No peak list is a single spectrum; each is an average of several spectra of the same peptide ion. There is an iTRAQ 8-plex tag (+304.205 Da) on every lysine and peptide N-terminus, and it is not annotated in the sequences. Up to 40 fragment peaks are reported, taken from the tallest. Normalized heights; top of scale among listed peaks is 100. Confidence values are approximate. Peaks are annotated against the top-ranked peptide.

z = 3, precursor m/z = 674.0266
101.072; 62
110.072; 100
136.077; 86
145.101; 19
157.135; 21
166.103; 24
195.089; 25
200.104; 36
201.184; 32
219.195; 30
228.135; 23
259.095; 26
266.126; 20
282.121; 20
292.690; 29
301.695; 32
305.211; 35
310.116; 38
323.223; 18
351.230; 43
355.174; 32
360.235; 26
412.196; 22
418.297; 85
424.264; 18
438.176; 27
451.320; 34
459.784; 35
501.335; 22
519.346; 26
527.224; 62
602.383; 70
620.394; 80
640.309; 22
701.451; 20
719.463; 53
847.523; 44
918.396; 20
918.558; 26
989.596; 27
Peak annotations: 101.072 = imm. Q; 110.072 = imm. H; 136.077 = imm. Y; 195.089 = internal-GH; 200.104 = y2-H2O; 228.135 = internal-VQ; 266.126 = internal-HQ; 305.211 = cleaved tag; 310.116 = internal-N(+0.98)GH; 355.174 = y3; 412.196 = y4; 418.297 = b1; 438.176 = internal-N(+0.98)GHQ; 501.335 = b2-H2O; 519.346 = b2; 527.224 = y5; 602.383 = b3-H2O; 620.394 = b3; 640.309 = y6; 701.451 = b4-H2O; 719.463 = b4; 847.523 = b5; 918.396 = y8; 918.558 = b6; 989.596 = b7
Best hit: ITTVQAAIDYIN(+0.98)GHQA - high
Mods: deamidation on N12; Bonds covered: 12 of 15; Protein's organism: Escherichia coli

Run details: Derived from Escherichia coli. These are HCD spectra.